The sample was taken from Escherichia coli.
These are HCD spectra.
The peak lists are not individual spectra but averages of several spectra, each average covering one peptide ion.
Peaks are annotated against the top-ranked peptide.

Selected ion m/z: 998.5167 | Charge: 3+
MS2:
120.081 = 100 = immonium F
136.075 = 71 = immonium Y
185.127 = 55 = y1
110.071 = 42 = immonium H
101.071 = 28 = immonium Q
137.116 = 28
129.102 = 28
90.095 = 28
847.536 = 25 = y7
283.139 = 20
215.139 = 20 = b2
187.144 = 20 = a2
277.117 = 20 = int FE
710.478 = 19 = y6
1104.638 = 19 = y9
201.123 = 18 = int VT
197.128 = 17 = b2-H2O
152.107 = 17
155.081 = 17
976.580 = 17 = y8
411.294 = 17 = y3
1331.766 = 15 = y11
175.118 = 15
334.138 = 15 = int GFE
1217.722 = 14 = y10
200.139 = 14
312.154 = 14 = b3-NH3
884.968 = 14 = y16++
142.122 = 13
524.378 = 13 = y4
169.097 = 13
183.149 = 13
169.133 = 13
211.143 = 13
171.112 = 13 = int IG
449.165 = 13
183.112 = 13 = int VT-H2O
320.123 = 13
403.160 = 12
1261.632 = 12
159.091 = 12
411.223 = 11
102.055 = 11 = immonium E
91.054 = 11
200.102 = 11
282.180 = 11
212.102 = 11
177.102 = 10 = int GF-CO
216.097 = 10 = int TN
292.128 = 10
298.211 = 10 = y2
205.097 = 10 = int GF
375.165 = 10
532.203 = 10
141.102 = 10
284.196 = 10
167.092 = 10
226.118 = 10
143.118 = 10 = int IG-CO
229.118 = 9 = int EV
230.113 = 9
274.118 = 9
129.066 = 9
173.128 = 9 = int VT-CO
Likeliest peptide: LTNGFEVTSYIGGEGHNLQEHSVILIR[+10.0083], good
Mods: a heavy SILAC label on R27 | Formula: C126[13C]6H207N33[15N]4O42 | Theoretical neutral mass: 2992.5282 Da | Backbone bonds with an ion: 12 of 26 | Source protein: Small ribosomal subunit protein uS12 (rpsL, P0A7S3) | Residues: 57-83 | Organism: Escherichia coli